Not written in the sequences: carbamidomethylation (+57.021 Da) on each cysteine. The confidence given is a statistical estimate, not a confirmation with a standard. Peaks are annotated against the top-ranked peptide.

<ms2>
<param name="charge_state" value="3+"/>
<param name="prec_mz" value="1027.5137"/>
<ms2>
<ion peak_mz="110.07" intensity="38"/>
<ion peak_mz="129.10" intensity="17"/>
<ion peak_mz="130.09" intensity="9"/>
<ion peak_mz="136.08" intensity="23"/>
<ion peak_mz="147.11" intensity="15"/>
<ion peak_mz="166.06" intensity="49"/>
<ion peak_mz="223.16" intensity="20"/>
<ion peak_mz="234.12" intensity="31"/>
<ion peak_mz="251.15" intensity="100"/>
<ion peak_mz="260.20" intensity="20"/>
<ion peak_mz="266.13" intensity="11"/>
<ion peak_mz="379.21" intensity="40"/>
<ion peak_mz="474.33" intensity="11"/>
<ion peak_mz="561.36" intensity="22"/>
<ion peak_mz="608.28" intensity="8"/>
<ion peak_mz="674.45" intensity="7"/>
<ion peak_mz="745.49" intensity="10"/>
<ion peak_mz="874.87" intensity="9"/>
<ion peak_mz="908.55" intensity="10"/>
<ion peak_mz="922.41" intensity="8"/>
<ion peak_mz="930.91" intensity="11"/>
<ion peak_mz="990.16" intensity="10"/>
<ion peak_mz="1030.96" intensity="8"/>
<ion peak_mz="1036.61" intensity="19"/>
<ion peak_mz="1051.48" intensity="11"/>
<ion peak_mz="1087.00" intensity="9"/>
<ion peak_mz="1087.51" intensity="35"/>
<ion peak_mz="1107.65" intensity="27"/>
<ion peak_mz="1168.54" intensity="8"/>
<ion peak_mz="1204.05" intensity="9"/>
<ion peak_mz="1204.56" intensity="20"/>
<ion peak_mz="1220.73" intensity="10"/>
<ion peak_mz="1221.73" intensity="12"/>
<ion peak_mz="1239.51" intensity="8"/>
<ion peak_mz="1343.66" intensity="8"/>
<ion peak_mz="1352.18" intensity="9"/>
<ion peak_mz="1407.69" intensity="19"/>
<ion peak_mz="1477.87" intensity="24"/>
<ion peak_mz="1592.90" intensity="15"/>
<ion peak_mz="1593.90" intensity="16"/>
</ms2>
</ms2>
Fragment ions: [(147.11, "y1 +K"), (260.20, "y2 +I"), (474.33, "y4 +TL"), (561.36, "y5 +S"), (674.45, "y6 +I"), (745.49, "y7 +A"), (908.55, "y8 +Y"), (1036.61, "y10 +GA"), (1107.65, "y11 +A"), (1220.73, "y12 +L"), (1477.87, "y15 +GSL"), (1592.90, "y16 +N[Deamidated]"), (251.15, "b2 +IH"), (379.21, "b3 +Q"), (608.28, "b5 +NN[Deamidated]"), (930.91, "b17^2"), (1051.48, "b20^2 +LAG"), (1087.00, "b21^2 +A"), (1168.54, "b22^2 +Y"), (1204.05, "b23^2 +A"), (129.10, "y1-18"), (130.09, "y1-17"), (922.41, "b17-17^2"), (223.16, "a2"), (266.13, "internal-HQ"), (110.07, "imm(H)"), (136.08, "imm(Y)"), (1204.56, "b23^2 isotope"), (1221.73, "y12 isotope"), (1593.90, "y16 isotope")]
Proposed sequence: IHQNN[Deamidated]GLDTENNHN[Deamidated]GSLLAGAYAISTLIK, probability 0.80 / IHQN[Deamidated]NGLDTENNHN[Deamidated]GSLLAGAYAISTLIK, probability 0.10
These differ only in where the modification sits.

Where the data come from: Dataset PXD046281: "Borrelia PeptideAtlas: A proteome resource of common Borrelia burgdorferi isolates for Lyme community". The biological source of the sample is Borreliella burgdorferi. The sample: run type: fraction series; strain: B31-5A4; extract: total proteome, high pH reversed-phase fractionation; fraction: fraction 6.